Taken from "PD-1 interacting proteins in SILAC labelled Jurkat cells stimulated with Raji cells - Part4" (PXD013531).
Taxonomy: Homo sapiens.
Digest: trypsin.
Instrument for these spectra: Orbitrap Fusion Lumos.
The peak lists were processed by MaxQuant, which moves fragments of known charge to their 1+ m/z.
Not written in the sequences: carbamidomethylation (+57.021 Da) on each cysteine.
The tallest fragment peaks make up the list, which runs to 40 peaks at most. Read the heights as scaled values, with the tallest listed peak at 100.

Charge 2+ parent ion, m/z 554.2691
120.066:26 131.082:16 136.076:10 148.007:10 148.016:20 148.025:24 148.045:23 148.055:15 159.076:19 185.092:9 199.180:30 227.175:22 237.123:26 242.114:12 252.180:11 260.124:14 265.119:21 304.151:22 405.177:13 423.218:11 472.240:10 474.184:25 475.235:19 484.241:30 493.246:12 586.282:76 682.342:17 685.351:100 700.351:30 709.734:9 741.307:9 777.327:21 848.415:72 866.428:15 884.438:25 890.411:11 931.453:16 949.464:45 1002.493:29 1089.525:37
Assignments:
  131.082 a2
  136.076 imm Y
  159.076 b2
  237.123 internal TY-CO
  242.114 b3-H2O
  260.124 b3
  265.119 internal TY
  405.177 b4-H2O
  472.240 y4
  475.235 y8 2+
  586.282 y5
  685.351 y6
  848.415 y7
  931.453 y8-H2O
  949.464 y8
  1002.493 y9-H2O
First choice: SATYVNTEGR(+10.01)
How sure: secure, 99%
Molecular formula: C39[13C]6H72N10[15N]4O18; Calculated monoisotopic mass: 1106.5232 Da; Cleavages seen: 5 of 9; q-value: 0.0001; Taxon: Homo sapiens; Observed mass: 1106.524 Da